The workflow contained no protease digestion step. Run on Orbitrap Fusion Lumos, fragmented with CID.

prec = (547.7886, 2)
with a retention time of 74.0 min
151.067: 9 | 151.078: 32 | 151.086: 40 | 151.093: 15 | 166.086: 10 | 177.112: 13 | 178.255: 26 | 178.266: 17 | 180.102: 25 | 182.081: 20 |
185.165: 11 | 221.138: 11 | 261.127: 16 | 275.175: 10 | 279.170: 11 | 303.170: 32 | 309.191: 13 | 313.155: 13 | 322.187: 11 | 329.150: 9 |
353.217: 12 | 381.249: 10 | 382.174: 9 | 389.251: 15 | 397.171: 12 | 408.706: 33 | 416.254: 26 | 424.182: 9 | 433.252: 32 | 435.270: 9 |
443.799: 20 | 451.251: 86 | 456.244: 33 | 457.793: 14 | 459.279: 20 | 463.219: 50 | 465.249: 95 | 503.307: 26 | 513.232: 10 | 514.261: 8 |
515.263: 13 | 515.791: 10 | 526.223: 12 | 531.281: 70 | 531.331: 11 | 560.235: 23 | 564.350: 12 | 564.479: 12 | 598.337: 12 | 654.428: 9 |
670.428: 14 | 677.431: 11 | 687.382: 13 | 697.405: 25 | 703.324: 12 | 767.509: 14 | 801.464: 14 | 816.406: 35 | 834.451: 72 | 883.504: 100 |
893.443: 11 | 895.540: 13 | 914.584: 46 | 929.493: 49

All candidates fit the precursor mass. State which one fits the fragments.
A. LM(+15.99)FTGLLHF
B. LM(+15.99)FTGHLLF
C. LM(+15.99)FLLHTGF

B: LM(+15.99)FTGHLLF. Matched b and y ions per candidate: 6 for A, 10 for B and 6 for C.

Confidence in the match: 99%
Interpreted peaks:
465.249	b8++
834.451	y7
929.493	b8
816.406	b7
408.706	b7++
456.244	b8-H2O++
261.127	b2
687.382	y6
703.324	b6
279.170	y2
166.086	y1
515.791	parent-CH4SO++
Another precursor seems to contribute: AEAFLLRLY (2+), giving y1 182.081, y4 564.350, y5 677.431, b7 801.464, y7 895.540